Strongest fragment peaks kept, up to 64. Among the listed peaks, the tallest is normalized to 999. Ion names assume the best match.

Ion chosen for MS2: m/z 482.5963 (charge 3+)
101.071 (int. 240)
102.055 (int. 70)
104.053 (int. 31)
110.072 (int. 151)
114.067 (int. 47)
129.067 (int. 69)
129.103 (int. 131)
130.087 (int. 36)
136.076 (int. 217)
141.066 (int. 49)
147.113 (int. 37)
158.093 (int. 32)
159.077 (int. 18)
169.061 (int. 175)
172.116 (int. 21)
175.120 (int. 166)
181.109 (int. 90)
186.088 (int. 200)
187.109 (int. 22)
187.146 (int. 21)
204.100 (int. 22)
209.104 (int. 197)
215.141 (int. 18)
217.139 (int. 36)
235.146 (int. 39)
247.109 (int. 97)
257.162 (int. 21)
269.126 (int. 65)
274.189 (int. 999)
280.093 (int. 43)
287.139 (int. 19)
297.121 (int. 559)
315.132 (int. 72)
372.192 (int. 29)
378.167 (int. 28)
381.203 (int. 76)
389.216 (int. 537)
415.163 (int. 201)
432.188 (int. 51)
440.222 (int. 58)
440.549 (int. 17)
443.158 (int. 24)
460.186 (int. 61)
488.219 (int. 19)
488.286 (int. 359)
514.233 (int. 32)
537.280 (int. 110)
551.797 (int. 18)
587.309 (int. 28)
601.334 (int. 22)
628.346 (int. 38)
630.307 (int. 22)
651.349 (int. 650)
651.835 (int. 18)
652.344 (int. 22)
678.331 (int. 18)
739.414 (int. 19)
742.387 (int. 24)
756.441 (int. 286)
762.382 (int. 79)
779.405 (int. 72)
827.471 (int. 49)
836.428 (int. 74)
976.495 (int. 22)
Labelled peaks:
y1 +R 175.12
y4 2+ +LPQ 257.16
y7 +GDG 742.39
y8 2+ +H 440.22
y9 +P 976.50
y10 2+ +P 537.28
y11 2+ +K 601.33
y1-NH3 158.09
a2 217.14
imm Q 101.07
imm M 104.05
imm H 110.07
Match: MLKPPHGDGLPQR - highly likely, 85%
Elemental formula: C63H104N20O17S
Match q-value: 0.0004
Protein: Aconitate hydratase, mitochondrial (ACO1, P19414)
Taxon: Saccharomyces cerevisiae
Cleavage: one end was not made by the enzyme
Order not fixed by the main ion series: M1-L2, G7-G9, L10-Q12

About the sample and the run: The specimen is from Saccharomyces cerevisiae. Digestion protease: trypsin. The technique used to fragment the peptides was HCD.